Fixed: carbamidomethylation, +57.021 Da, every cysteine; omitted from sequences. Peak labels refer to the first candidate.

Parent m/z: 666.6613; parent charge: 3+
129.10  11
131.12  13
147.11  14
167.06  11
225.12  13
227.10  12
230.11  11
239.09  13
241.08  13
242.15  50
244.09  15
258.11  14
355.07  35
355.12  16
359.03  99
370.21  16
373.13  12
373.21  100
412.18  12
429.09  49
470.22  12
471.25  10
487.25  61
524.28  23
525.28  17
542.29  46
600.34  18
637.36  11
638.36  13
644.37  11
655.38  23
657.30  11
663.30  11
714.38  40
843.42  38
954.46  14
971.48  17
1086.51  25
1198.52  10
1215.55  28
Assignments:
147.11	y1 +K
373.21	y3 +PE
487.25	y4 +N
600.34	y5 +I
714.38	y6 +N
843.42	y7 +E
971.48	y8 +Q
1086.51	y9 +D
1215.55	y10 +E
242.15	b2 +LQ
370.21	b3 +Q
471.25	b4 +T
542.29	b5 +A
655.38	b6 +L
129.10	y1-H2O
470.22	y4-NH3
954.46	y8-NH3
1198.52	y10-NH3
663.30	y11-H2O^2
225.12	b2-NH3
524.28	b5-H2O
637.36	b6-H2O
227.10	int. PE
230.11	int. QT
244.09	int. DQ
258.11	int. QE
355.12	int. QED-H2O
373.13	int. QED
Top candidate: LQQTALQEDQENINPEK
Probability correct: 0.99
Elemental formula: C83H136N24O33 | Precursor error: -4.0 ppm | Explained intensity: 69% | Protein match: Cyclin-A2 (CCNA2, P20248) | Residues: 21-37 | Species: Homo sapiens | Precursor neutral mass: 1996.962 Da | Order taken from the database: L1-Q2, P15-E16

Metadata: The origin of the sample is Homo sapiens. The fragmentation method was HCD.